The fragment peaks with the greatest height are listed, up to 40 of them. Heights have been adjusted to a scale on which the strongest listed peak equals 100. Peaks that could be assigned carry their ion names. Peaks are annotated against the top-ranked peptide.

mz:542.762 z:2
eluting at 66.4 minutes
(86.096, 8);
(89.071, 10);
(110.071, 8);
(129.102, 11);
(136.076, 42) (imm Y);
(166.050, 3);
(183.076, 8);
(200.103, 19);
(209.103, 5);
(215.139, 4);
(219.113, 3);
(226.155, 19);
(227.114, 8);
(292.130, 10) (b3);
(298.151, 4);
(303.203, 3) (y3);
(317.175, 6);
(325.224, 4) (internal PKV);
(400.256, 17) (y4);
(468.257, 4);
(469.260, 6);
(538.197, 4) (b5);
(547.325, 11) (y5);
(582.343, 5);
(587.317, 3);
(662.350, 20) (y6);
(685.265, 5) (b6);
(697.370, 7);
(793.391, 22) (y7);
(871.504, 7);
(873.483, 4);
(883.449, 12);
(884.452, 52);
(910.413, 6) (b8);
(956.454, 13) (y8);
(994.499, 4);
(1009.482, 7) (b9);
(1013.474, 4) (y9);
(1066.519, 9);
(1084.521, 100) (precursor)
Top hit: AGYMDFPKVG, probability 99%
Modifications: none
Theoretical neutral mass: 1083.5059 Da
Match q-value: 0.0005
Protein match: Ankyrin repeat domain-containing protein 17 (ANKRD17, O75179)
Measured neutral mass: 1083.509 Da
Order not fixed by the main ion series: none

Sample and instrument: Sample from Homo sapiens. These peptides were analyzed without prior protease digestion. Acquired on Orbitrap Fusion.